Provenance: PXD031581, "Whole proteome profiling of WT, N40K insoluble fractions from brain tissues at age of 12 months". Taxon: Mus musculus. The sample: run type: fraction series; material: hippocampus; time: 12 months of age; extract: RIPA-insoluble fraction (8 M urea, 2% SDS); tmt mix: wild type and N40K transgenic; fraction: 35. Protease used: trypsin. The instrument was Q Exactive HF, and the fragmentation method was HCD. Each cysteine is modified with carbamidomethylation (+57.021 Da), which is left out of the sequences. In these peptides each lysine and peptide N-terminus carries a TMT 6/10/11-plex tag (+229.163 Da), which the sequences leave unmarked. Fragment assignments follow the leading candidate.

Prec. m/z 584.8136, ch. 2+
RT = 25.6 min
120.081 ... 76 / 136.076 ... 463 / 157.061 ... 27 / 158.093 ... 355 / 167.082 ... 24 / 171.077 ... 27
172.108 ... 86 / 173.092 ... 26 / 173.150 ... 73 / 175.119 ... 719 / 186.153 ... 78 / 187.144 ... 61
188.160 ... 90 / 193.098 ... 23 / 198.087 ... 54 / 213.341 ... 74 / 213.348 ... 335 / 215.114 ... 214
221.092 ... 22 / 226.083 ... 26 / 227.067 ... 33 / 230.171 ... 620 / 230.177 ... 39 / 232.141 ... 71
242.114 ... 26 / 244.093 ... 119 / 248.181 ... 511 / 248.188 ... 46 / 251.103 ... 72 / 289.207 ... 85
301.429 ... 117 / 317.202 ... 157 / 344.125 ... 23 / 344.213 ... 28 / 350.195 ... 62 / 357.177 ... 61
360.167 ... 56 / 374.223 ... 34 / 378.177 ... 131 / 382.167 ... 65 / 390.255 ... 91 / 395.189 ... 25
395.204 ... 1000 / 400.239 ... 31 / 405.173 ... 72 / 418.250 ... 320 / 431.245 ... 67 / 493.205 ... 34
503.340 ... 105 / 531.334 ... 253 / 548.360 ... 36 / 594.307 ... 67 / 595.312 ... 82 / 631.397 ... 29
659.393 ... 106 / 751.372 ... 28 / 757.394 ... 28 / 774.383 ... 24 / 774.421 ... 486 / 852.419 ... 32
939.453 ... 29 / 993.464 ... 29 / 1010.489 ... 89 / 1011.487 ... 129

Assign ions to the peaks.
136.076 (Y immonium), 158.093 (y1-NH3), 175.119 (y1), 193.098 (YG-CO internal), 215.114 (y2-NH3), 221.092 (YG internal), 230.171 (whole tag), 232.141 (y2), 244.093 (QD internal), 289.207 (a1), 317.202 (b1), 357.177 (LQD internal), 378.177 (y3-NH3), 390.255 (a2), 395.204 (y3), 400.239 (b2-H2O), 418.250 (b2), 493.205 (y4-NH3), 503.340 (a3), 531.334 (b3), 631.397 (a4), 659.393 (b4), 751.372 (y6), 757.394 (b5-NH3), 774.421 (b5), 852.419 (y7)

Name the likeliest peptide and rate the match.
  STLQDYGR | confident